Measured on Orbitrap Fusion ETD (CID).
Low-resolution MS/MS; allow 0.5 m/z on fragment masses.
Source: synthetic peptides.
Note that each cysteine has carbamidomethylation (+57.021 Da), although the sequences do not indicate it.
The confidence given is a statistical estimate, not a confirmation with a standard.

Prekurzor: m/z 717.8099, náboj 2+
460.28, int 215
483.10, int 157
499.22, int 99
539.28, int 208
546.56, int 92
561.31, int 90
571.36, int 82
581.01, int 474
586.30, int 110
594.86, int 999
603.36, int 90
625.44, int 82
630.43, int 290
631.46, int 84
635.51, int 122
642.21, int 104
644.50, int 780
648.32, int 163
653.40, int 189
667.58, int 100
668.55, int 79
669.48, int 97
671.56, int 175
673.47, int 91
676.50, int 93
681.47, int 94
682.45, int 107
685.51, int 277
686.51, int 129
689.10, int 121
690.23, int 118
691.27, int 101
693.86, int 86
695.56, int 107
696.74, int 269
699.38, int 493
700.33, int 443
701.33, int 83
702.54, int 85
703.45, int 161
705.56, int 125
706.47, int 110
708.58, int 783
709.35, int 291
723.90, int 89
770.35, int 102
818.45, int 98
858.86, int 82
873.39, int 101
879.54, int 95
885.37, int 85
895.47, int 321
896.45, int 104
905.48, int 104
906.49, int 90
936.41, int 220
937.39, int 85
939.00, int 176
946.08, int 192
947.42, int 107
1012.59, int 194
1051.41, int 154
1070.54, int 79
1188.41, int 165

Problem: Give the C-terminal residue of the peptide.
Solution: That is glutamate (E).

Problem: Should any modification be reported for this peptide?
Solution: No reportable modification.

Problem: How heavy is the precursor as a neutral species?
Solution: Result 1433.605 Da; calc: (m/z − 1.00728) × 2.

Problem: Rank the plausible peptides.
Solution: {"SFESVDRDDHVE": "99%"}

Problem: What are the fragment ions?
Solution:
499.22: y4
594.86: b10²⁺
644.50: b11²⁺
708.58: precursor-H2O²⁺
770.35: y6
885.37: y7
936.41: b8
937.39: b8 13C
1051.41: b9
1188.41: b10

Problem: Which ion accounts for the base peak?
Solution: mz=594.86; ion=b10²⁺; description=the first 10 residues (SFESVDRDDH), charge 2+

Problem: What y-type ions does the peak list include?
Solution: y4, y6 and y7.